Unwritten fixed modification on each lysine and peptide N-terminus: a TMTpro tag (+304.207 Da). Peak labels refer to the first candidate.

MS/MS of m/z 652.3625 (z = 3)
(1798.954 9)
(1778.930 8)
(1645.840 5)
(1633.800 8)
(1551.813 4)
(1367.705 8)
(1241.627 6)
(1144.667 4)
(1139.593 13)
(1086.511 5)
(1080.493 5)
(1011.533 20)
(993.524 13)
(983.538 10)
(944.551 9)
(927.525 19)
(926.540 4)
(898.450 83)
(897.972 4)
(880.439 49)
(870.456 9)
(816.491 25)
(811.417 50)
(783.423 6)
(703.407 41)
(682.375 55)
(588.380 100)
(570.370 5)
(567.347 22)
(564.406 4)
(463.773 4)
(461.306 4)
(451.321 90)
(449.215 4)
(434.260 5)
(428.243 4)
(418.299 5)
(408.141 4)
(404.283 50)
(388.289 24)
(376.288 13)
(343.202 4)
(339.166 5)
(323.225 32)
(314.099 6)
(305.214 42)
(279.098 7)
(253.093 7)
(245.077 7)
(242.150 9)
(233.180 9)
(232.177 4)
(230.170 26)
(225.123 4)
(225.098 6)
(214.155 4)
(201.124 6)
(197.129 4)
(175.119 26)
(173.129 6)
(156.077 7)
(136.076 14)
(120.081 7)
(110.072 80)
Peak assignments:
ion	m/z
imm. H	110.072
imm. Y	136.076
SI-CO internal	173.129
SI internal	201.124
IQ-CO internal	214.155
DH-CO internal	225.098
IQ internal	242.150
DE internal	245.077
DH internal	253.093
YD internal	279.098
tag ion	305.214
y3-H2O++	343.202
a1	376.288
b1	404.283
YDE internal	408.141
y1	451.321
y5-H2O++	463.773
b2	567.347
y2-H2O	570.370
y2	588.380
b3	682.375
y3	703.407
a4	783.423
b4	811.417
y4	816.491
a5	870.456
b5-H2O	880.439
b5	898.450
y5-H2O	926.540
y5-NH3	927.525
y5	944.551
a6	983.538
b6-H2O	993.524
b6	1011.533
b7	1139.593
y7	1144.667
b9	1367.705
y10	1551.813
Shortlist:
- VYDESIQLDHK - 99%
Modifications: only the fixed ones; Molecular formula: C75[13C]14H141N17[15N]4O27; Explained intensity: 80%; Order not fixed by the main ion series: none

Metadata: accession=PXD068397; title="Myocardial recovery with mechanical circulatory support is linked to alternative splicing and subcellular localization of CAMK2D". The sample material stems from Homo sapiens. Enzymatic digestion was performed using trypsin. MS/MS acquired on Q Exactive HF-X. Peaks come from MaxQuant's processed lists, in which most multiply charged fragments are given as 1+.